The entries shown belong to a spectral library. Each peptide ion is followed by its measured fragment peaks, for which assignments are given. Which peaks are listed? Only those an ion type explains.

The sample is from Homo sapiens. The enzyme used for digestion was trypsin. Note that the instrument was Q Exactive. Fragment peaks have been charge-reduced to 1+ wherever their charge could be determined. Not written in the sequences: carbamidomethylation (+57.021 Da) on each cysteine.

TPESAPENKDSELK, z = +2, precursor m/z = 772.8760
(1059.53 100) y9
(199.11 35) b2
(1544.75 32) precursor
(129.10 29) y1-H2O
(227.10 26) int PE
(171.11 22) a2
(468.21 21) b5-H2O
(147.11 21) y1
(260.20 20) y2
(1217.60 17) y11
(397.17 15) b4-H2O
(476.27 15) y4
(328.15 14) b3
(1443.69 12) y13
(130.09 12) y1-NH3
(310.14 12) b3-H2O
(1130.57 11) y10
(415.18 11) b4
(102.06 10) E immonium
(296.12 9) int PES-H2O
(591.30 8) y5
(314.13 8) int PES
(486.22 7) b5
(833.44 7) y7
(584.27 6) int PENKD
How sure: 0.99